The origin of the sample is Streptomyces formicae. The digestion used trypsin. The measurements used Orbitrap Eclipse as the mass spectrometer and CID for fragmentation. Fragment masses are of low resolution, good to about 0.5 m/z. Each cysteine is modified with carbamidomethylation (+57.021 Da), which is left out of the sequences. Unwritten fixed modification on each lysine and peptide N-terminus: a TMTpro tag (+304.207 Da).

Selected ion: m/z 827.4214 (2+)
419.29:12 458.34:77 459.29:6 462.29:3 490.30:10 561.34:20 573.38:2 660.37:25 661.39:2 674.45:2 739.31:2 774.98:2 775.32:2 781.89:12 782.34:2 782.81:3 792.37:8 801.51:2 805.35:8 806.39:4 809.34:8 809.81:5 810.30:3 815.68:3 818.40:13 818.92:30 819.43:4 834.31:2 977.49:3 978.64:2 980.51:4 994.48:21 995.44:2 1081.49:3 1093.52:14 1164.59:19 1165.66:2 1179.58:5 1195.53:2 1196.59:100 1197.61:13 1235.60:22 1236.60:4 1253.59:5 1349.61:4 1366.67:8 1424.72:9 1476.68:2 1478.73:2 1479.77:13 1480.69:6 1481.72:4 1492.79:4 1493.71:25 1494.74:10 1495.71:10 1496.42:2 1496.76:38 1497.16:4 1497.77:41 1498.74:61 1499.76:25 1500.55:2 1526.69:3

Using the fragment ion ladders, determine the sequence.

The precursor appears at m/z 827.4214 with charge 2+; its neutral mass is 1652.828 Da.

y series from the C-terminal end, starting value H2O + H+ (19.018):
y? 458.34: +439.32 = an unresolved gap
y? 573.38: +115.04 = D
y? 674.45: +101.07 = T
y? 994.48: +320.03 = perhaps C(+57.02) + C(+57.02)
y? 1093.52: +99.04 = V
y? 1164.59: +71.07 = A
y? 1235.60: +71.01 = A
Step from the final y ion to the whole peptide (MH+): 418.24 = N with the terminal +304.21

The b-ion series, read from the N-terminus, with a start of 1.007 (one proton):
b1 419.29: +418.28 = N with the terminal +304.21
b2 490.30: +71.01 = A
b3 561.34: +71.04 = A
b4 660.37: +99.03 = V
b6 980.51: +320.14 = perhaps C(+57.02) + C(+57.02)
b7 1081.49: +100.98 = T
b8 1196.59: +115.10 = D
b9 1253.59: +57.00 = G
b10 1366.67: +113.08 = L/I
b11 1479.77: +113.10 = L/I
Between the last b ion and the whole peptide (MH+ - H2O): 156.05 = R

These steps get as far as NAAV[320.14]TDGLLR, leaving the gaps open. L is written for L/I.

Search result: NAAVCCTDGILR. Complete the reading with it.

The gap of 320.14 is C[Carbamidomethyl]C[Carbamidomethyl], calculated 320.061.
Its calculated mass is 1652.830 Da, and the precursor gives 1652.828.

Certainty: very high
Annotated peaks:
ion	m/z
b1	419.29
y4	458.34
y4 iso1	459.29
a2	462.29
b2	490.30
b3	561.34
y5	573.38
b4	660.37
b4 iso1	661.39
y6	674.45
a5	792.37
parent-H2O++	818.40
y8-NH3	977.49
y8-NH3 iso1	978.64
b6	980.51
y8	994.48
y8 iso1	995.44
b7	1081.49
y9	1093.52
y10	1164.59
y10 iso1	1165.66
b8-NH3	1179.58
b8	1196.59
b8 iso1	1197.61
y11	1235.60
b9	1253.59
b10-NH3	1349.61
b10	1366.67
b11	1479.77
b11 iso1	1480.69